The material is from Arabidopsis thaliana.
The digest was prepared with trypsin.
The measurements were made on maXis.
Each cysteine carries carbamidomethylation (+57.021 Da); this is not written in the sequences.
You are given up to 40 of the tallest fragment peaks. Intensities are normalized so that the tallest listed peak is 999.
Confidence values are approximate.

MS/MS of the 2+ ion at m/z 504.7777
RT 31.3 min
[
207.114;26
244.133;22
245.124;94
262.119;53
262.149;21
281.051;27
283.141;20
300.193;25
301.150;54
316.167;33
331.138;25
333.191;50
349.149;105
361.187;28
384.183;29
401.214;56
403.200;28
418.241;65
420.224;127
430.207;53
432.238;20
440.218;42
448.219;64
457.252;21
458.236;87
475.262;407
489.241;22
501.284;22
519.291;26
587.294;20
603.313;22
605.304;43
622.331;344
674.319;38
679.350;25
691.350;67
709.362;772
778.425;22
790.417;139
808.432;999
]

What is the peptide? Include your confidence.
TVVSFGGVSR (very strong)

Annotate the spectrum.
{"y_2-NH3": 245.124, "internal FGG": 262.119, "y_2": 262.149, "b_3": 300.193, "internal GGVS": 301.150, "internal SFGG": 349.149, "internal FGGV": 361.187, "y_4-NH3": 401.214, "y_4": 418.241, "y_5-H2O": 457.252, "y_5-NH3": 458.236, "y_5": 475.262, "y_6-NH3": 605.304, "y_6": 622.331, "y_7-H2O": 691.350, "y_7": 709.362, "y_8-H2O": 790.417, "y_8": 808.432}

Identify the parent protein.
Long chain acyl-CoA synthetase 4 (LACS4, Q9T0A0), residues 178 to 187 (not unique: other genes encoding it, 3).